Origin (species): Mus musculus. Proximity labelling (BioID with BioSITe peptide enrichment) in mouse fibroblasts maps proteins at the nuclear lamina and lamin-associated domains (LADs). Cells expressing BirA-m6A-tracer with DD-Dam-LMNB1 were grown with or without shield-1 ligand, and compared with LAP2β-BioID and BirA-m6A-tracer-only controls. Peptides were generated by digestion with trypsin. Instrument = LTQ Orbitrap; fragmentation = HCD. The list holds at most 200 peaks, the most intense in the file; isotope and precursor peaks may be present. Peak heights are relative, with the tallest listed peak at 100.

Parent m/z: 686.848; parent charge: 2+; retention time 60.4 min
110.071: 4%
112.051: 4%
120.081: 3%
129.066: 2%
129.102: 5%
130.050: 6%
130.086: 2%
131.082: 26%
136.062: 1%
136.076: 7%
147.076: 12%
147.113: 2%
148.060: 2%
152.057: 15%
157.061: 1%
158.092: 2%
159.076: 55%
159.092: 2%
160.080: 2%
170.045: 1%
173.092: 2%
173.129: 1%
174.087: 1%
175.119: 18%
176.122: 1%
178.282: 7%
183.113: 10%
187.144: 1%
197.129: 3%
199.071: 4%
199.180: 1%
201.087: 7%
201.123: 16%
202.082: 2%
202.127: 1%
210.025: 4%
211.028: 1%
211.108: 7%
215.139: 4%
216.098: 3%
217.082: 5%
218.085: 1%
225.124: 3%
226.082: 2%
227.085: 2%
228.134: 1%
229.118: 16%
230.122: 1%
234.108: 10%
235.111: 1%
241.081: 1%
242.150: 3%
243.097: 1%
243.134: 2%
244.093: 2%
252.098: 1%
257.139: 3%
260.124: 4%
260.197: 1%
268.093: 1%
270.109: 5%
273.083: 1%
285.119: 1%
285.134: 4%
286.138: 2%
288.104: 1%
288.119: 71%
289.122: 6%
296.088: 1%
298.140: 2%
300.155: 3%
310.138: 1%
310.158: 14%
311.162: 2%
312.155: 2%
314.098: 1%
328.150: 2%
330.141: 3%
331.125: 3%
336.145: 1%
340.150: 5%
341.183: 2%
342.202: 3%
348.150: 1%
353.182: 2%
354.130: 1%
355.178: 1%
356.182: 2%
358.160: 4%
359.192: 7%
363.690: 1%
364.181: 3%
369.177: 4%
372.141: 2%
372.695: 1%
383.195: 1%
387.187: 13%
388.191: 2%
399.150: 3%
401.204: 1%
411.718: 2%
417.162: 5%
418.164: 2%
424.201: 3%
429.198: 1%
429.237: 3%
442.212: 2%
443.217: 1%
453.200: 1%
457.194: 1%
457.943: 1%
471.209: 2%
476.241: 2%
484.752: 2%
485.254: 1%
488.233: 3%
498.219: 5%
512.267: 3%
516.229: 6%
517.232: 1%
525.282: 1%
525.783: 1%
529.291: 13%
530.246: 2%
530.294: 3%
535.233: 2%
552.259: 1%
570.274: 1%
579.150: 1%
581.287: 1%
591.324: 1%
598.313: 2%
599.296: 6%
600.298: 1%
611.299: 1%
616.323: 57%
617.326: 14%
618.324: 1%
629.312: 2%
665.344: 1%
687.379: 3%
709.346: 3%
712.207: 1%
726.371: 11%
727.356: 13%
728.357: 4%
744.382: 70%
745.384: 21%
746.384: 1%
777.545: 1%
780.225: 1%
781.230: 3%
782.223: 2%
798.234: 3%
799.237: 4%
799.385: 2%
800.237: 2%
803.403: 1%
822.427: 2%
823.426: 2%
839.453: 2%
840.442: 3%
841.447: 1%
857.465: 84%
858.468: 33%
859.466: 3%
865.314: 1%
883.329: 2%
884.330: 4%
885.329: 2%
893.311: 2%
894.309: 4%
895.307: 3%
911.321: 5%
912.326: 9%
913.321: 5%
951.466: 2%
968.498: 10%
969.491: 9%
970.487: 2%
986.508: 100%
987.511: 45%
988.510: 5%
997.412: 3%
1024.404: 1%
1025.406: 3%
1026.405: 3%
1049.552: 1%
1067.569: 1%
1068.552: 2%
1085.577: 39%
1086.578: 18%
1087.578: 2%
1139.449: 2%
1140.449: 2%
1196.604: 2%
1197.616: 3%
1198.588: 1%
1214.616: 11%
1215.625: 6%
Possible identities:
  SAEVELQSK[+226.0776]R	fairly high
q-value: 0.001
Stretches of unproven order: S1-A2
Fragment assignments:
m/z 175.119: y1
m/z 529.291: y2
m/z 616.323: y3
m/z 744.382: y4
m/z 857.465: y5
m/z 429.237: y5++
m/z 986.508: y6
m/z 1085.577: y7
m/z 1214.616: y8
m/z 159.076: b2
m/z 288.119: b3
m/z 387.187: b4
m/z 516.229: b5
m/z 629.312: b6
m/z 158.092: y1-NH3
m/z 512.267: y2-NH3
m/z 598.313: y3-H2O
m/z 599.296: y3-NH3
m/z 726.371: y4-H2O
m/z 727.356: y4-NH3
m/z 839.453: y5-H2O
m/z 840.442: y5-NH3
m/z 968.498: y6-H2O
m/z 484.752: y6-H2O++
m/z 1067.569: y7-H2O
m/z 1068.552: y7-NH3
m/z 1196.604: y8-H2O
m/z 270.109: b3-H2O
m/z 369.177: b4-H2O
m/z 498.219: b5-H2O
m/z 611.299: b6-H2O
m/z 131.082: a2
m/z 260.124: a3
m/z 359.192: a4
m/z 488.233: a5
m/z 173.092: internal AE-CO
m/z 201.087: internal AE
m/z 201.123: internal EV-CO
m/z 211.108: internal EV-H2O
m/z 215.139: internal EL-CO
m/z 216.098: internal QS
m/z 225.124: internal EL-H2O
m/z 229.118: internal EV
m/z 242.150: internal LQ
m/z 243.134: internal EL
m/z 300.155: internal AEV
m/z 340.150: internal EVE-H2O
m/z 342.202: internal VEL
m/z 358.160: internal EVE
m/z 424.201: internal SK[+226.0776]-H2O
m/z 429.198: internal AEVE
m/z 442.212: internal SK[+226.0776]
m/z 552.259: internal QSK[+226.0776]-H2O
m/z 570.274: internal QSK[+226.0776]
m/z 160.080: b2 iso1
m/z 176.122: y1 iso1
m/z 202.127: internal EV-CO iso1
m/z 230.122: internal EV iso1
m/z 289.122: b3 iso1
m/z 388.191: b4 iso1
m/z 443.217: internal SK[+226.0776] iso1
m/z 485.254: y6-H2O++ iso1
m/z 517.232: b5 iso1
m/z 530.294: y2 iso1
m/z 600.298: y3-NH3 iso1
m/z 617.326: y3 iso1
m/z 618.324: y3 iso2
m/z 728.357: y4-NH3 iso1
m/z 745.384: y4 iso1
m/z 746.384: y4 iso2
m/z 841.447: y5-NH3 iso1
m/z 858.468: y5 iso1
m/z 859.466: y5 iso2
m/z 987.511: y6 iso1
m/z 988.510: y6 iso2
m/z 1086.578: y7 iso1
m/z 1087.578: y7 iso2
m/z 1197.616: y8-H2O iso1
m/z 1215.625: y8 iso1